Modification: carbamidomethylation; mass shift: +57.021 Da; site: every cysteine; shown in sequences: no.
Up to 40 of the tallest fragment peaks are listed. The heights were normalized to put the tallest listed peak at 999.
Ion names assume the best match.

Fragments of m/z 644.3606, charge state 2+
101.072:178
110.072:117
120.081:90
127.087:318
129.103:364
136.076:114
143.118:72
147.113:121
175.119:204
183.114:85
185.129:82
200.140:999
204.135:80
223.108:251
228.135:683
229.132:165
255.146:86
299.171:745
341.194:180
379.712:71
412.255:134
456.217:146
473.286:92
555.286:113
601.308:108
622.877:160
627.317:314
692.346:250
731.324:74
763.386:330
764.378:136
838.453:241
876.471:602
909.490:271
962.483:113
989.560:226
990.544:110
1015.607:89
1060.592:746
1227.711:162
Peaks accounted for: y1 at 147.11, y2 at 204.14, y3 at 341.19, y4 at 456.22, y5 at 555.29, y6 at 692.35, y7 at 763.39, y8 at 876.47, y9 at 989.56, y10 at 1060.59, b2 at 228.14, b3 at 299.17, b4 at 412.26, y1-H2O at 129.10, a2 at 200.14, internal IA at 185.13, imm. H at 110.07
Sequence: NIAIIAHVDHGK
Reliability: 0.99
PTMs: none
Calculated monoisotopic mass: 1286.7095 Da
Precursor mass error: -2.2 ppm
Cleavages seen: 10 of 11
Neutral mass: 1286.707 Da

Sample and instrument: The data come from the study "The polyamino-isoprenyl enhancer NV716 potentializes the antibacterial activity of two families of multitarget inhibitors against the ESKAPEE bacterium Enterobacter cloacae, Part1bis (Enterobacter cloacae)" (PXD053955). Sample origin: Enterobacter cloacae. Sample conditions: strain: ATCC 23355; material: cell lysate; extract: streptavidin enrichment of click-labelled proteins. The peptides result from digestion with trypsin. Spectra from Q Exactive Plus. Where isotope peaks gave a fragment's charge, it was converted to its singly charged m/z.